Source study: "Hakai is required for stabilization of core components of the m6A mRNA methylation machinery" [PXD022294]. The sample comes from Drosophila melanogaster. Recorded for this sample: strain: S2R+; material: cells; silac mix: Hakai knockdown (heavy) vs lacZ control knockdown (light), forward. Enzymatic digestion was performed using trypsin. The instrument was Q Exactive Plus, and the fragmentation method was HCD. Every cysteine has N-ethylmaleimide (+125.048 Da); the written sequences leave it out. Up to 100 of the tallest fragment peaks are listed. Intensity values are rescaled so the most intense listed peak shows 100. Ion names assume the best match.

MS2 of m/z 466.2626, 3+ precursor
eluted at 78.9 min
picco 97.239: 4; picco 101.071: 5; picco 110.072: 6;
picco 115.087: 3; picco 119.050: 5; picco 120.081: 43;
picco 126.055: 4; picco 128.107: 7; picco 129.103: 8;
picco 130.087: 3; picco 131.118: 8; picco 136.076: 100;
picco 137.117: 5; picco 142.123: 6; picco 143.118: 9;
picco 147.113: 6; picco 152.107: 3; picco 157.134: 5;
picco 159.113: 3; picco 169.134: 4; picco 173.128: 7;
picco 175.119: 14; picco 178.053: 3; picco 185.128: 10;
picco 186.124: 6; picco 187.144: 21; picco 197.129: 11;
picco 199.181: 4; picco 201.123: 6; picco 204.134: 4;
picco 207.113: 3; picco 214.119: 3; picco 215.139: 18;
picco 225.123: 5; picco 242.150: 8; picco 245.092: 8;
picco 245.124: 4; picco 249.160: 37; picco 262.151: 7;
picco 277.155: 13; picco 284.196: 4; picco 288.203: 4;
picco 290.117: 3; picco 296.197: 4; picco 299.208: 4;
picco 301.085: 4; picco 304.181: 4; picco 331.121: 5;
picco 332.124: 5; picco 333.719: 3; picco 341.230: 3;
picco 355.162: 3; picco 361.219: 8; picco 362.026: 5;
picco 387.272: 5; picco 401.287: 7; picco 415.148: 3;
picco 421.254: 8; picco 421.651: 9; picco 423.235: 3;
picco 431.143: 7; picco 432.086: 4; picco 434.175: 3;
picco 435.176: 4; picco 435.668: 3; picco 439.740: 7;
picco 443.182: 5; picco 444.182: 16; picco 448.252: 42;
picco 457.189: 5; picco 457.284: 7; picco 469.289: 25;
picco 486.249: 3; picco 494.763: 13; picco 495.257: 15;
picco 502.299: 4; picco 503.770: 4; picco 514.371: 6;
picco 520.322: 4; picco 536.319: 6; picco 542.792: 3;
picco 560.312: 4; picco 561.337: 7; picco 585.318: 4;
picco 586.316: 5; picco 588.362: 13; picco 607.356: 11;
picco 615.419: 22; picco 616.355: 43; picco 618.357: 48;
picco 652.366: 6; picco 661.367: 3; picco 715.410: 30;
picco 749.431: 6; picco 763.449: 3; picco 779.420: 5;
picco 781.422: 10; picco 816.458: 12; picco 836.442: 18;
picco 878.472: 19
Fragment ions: 175.119 = y1 +R; 262.151 = y2 +S; 361.219 = y3 +V; 448.252 = y4 +S; 561.337 = y5 +I; 618.357 = y6 +G; 781.422 = y7 +Y; 341.230 = b3 +RLA; 469.289 = b4 +Q; 616.355 = b5 +F; 779.420 = b6 +Y; 836.442 = b7 +G; 245.124 = y2-NH3; 588.362 = a5; 101.071 = Q immonium; 120.081 = F immonium; 136.076 = Y immonium
Candidates, best first:
1) RLAQFYGISVSR | 99%
Modified residues: none | Molecular formula: C63H101N19O17 | Calculated monoisotopic mass: 1395.7623 Da | Precursor mass error: +2.6 ppm | Cleavages seen: 9 of 11 | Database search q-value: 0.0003 | Protein match: Uncharacterized protein, isoform B (Dmel\CG7737, A0A0B4LET0) | Position in protein: 525-536 | Residues whose order the peaks leave open: R1-A3
Likely also present: LTVNDLVR (2+), giving 215.139 = b2; 387.272 = y3; 502.299 = y4; 715.410 = y6; 816.458 = y7